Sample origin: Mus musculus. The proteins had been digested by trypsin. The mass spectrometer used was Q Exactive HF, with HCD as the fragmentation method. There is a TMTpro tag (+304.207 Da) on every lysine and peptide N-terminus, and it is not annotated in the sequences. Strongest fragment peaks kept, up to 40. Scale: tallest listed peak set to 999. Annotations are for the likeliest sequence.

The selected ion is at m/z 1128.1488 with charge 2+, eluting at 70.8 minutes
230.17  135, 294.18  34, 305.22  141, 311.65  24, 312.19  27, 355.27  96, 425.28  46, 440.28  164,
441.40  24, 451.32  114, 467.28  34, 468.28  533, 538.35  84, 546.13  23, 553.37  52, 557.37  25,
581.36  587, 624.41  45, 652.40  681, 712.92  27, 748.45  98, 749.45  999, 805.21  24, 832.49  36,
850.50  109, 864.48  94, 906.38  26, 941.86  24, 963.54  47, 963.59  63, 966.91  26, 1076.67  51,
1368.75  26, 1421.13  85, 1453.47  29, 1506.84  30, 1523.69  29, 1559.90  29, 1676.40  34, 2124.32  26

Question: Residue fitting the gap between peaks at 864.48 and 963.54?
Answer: Observed difference: 99.06. Matching residue: valine (V). Residue mass: 99.07.

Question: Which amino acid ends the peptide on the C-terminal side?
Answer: Lysine, K.

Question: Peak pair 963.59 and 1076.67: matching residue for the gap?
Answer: Measured gap 113.08 versus residue mass 113.08: a match to leucine or isoleucine (L/I).

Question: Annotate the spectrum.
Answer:
y1 +K: 451.32
y2 +S: 538.35
y5 +DPN: 864.48
y6 +V: 963.54
b1 +Y: 468.28
b2 +L: 581.36
b3 +A: 652.40
b4 +P: 749.45
b5 +T: 850.50
b6 +I: 963.59
b7 +L: 1076.67
b11: 1506.84
b5-H2O: 832.49
a1: 440.28
a2: 553.37
a3: 624.41
int(PTI-H2O): 294.18
int(PTI): 312.19
int(PTIL): 425.28
tag ion: 305.22

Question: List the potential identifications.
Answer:
1. YLAPTILTDVDPNSK (high, 98%)

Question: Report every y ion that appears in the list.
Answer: y1, y2, y5 and y6.

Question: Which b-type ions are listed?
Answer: b1, b2, b3, b4, b5, b6, b7 and b11.

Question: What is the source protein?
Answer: Aldehyde dehydrogenase family 3 member A2 (Aldh3a2, P47740), residues 312 to 326; it is shared, with other genes numbering 2.